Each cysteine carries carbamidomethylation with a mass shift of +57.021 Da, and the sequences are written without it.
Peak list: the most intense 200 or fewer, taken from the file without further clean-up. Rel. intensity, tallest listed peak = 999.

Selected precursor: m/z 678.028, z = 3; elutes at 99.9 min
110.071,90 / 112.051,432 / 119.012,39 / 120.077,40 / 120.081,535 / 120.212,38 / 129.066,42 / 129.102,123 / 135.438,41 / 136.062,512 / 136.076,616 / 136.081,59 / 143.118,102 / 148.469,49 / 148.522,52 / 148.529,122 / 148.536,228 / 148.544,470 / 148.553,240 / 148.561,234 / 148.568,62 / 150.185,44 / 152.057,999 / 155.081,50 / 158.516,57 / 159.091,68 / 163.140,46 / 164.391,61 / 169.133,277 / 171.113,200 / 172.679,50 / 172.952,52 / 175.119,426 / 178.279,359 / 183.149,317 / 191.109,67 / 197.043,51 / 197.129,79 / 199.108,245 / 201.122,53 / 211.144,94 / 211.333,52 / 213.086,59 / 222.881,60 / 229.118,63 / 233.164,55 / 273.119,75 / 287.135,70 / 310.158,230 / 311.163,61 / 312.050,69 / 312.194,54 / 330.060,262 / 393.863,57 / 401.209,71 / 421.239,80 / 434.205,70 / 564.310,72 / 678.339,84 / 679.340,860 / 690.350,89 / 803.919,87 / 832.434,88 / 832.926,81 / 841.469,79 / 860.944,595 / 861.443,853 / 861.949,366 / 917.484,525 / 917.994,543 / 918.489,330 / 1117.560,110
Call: TPLGGNFLVYESFLYRR 0.90
PTMs: none
Elemental formula: C96H142N24O25
Bond coverage: 6 of 16
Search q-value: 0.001
Protein's organism: Mus musculus
Neutral mass: 2031.062 Da
Marked peaks:
120.081  immonium F
136.076  immonium Y
171.113  a2
175.119  y1
199.108  b2
312.194  b3
421.239  y6^2
803.919  y12^2
832.434  y13^2
841.469  y6
860.944  y14^2
861.443  y14^2 isotope
861.949  y14^2 2nd isotope
917.484  y15^2
917.994  y15^2 isotope
918.489  y15^2 2nd isotope

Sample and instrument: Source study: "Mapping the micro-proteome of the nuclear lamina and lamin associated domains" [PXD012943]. Taxon: Mus musculus. The proteins had been digested by trypsin. Fragment spectra were generated by HCD and measured on LTQ Orbitrap.